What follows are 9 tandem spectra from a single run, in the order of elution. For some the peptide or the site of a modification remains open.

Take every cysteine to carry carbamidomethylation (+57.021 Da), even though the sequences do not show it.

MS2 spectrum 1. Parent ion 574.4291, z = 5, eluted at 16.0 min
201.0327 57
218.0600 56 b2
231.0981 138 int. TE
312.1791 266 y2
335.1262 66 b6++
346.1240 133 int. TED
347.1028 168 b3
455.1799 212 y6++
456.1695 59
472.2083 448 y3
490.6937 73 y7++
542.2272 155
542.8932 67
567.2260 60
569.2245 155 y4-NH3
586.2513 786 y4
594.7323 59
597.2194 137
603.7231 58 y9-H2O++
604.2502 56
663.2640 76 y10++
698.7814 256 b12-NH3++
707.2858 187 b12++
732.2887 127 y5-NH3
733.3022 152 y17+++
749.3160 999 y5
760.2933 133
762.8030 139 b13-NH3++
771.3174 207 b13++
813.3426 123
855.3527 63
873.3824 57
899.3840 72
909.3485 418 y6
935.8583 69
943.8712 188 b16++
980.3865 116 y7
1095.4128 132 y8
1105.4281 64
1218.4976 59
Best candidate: CGEQGHIARDCEQTEDACYNCHR at M+2
Estimated probability: 0.99
Not ruled out: n/a

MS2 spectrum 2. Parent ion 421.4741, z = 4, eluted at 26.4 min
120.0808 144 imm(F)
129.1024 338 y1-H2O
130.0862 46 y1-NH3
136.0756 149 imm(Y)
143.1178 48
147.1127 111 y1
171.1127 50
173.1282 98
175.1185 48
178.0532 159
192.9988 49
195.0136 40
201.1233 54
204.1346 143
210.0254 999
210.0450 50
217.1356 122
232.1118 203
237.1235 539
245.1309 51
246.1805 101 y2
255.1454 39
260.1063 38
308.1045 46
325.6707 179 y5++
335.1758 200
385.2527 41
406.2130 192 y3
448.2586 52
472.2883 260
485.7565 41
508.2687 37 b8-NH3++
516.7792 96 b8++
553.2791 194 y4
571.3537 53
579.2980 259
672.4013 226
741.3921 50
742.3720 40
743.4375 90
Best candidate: KYVLREENPFCVK at M+1
Estimated probability: 0.90
Not ruled out: n/a

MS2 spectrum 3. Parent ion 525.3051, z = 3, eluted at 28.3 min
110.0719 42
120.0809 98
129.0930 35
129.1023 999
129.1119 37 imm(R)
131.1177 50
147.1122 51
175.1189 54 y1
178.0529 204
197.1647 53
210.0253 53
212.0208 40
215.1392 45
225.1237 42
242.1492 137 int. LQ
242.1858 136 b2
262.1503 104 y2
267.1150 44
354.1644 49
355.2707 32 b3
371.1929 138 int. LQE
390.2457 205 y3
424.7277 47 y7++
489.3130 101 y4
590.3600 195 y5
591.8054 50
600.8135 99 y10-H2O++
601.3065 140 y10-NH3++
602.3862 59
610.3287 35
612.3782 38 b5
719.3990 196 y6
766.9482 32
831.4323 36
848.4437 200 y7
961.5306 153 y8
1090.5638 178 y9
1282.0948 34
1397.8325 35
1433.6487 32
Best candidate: LKLQELEETVKSR at M+1
Estimated probability: 0.99
Not ruled out: n/a

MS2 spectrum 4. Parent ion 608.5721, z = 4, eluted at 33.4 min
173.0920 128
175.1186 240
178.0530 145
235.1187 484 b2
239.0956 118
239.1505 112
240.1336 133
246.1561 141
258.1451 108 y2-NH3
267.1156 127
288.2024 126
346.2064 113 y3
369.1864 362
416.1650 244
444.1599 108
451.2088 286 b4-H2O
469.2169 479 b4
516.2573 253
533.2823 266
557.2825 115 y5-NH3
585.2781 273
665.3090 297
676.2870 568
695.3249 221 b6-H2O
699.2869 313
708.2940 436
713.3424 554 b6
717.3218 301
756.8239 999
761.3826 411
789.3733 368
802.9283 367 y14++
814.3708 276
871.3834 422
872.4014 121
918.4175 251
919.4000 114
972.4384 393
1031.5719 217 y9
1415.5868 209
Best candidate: PHSFPFLSTEQKKELSDIAQK at M+1
Estimated probability: 0.90
Not ruled out: n/a

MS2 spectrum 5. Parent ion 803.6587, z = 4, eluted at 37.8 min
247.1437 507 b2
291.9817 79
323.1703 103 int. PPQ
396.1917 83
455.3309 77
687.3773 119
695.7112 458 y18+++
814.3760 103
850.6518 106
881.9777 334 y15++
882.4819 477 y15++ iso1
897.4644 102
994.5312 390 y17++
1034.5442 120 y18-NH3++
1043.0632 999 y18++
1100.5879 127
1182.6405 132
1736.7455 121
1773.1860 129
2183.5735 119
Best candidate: VFLESGDTYNPPQPTVRPLKTEVCTFSK at M+1
Estimated probability: 0.55
Not ruled out: VFLESGDTYN[+0.9840]PPQPTVRPLKTEVCTFSK, 0.05; something else, 0.40

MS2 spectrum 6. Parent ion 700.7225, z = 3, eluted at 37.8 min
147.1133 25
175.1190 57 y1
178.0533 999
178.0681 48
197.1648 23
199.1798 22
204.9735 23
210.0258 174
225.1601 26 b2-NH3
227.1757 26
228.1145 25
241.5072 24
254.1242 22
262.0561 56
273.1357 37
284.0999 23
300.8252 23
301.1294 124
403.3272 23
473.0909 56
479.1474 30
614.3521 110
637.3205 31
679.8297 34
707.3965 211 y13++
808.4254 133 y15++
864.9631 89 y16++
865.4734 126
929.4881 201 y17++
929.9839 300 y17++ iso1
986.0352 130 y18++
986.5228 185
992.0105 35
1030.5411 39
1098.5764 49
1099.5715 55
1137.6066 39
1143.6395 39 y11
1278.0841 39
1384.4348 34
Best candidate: KLELSDNRISGGLEVLAER at M+1
Estimated probability: 0.90
Not ruled out: n/a

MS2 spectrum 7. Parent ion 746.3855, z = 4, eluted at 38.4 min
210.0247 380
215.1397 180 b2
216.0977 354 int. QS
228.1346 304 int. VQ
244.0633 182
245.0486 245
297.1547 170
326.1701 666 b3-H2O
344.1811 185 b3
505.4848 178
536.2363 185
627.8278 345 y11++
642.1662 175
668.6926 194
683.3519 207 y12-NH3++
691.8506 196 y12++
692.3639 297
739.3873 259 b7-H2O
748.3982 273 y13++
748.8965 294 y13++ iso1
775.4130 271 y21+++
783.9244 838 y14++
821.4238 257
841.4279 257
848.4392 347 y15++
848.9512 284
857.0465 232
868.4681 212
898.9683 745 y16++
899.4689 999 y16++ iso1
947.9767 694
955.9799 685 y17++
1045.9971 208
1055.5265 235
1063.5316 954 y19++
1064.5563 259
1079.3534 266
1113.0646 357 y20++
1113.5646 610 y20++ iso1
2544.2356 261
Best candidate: ITEVQSVVSQNTEALQGAHTEISDLRR at M+1
Estimated probability: 0.85
Not ruled out: something else, 0.15

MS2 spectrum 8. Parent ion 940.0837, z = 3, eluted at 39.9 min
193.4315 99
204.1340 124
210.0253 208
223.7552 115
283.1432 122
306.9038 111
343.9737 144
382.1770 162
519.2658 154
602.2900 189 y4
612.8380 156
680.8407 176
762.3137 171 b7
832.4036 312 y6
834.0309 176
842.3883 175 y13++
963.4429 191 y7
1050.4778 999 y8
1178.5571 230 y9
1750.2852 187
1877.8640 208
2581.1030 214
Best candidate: KMCAAEAAVSDDNFEKSMMVYYTR at M+1
Estimated probability: 0.90
Not ruled out: n/a

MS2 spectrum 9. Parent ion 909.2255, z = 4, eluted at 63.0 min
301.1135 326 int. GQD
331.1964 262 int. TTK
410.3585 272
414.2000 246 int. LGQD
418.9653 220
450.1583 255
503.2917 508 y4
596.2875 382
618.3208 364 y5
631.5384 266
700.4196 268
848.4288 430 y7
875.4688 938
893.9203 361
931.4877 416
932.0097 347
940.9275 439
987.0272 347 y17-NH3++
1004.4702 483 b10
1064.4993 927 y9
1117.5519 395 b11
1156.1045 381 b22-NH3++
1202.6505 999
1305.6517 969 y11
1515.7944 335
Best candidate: LGPYSQDTAALLGQDLQLLTTKLQTDMVDAKER at M+1
Estimated probability: 0.80
Not ruled out: LGPYSQDTAALLGQDLQLLTTKLQ[+0.9840]TDMVDAKER, 0.10; something else, 0.10

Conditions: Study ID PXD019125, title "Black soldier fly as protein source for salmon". Organism(s): Salmo salar. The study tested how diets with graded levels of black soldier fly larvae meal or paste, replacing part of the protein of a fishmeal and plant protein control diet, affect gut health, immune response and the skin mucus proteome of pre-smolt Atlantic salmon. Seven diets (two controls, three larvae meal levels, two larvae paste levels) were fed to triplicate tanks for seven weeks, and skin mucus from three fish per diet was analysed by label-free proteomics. Recorded for this sample: material: skin mucus; time: 7 weeks of feeding. Proteins were digested with trypsin. Fragmentation by HCD; spectra measured on Q Exactive.